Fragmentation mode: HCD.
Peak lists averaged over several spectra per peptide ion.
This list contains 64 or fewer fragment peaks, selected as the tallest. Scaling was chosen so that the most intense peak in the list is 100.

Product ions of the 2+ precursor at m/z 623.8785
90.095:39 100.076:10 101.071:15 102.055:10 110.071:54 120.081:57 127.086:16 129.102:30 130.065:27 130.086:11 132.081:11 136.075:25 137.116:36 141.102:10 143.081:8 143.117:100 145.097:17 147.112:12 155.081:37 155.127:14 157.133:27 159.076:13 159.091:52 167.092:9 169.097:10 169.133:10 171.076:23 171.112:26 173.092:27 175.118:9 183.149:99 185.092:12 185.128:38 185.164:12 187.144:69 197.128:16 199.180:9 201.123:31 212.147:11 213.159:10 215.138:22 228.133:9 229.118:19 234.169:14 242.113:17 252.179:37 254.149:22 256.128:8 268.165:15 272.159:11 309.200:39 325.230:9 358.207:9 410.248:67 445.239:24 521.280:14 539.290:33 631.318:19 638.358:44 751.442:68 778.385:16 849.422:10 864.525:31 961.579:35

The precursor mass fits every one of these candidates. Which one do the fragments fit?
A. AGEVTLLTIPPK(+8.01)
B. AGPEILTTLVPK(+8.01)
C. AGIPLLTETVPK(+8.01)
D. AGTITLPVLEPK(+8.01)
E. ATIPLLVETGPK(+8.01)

E; ATIPLLVETGPK(+8.01).

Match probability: 99%
Labelled peaks:
  102.055 imm E
  137.116 y1-H2O
  145.097 a2
  155.081 b2-H2O
  155.127 y1
  173.092 b2
  234.169 y2-H2O
  252.179 y2
  256.128 int. TGP
  268.165 b3-H2O
  309.200 y3
  410.248 y4
  521.280 y5-H2O
  539.290 y5
  638.358 y6
  751.442 y7
  864.525 y8
  961.579 y9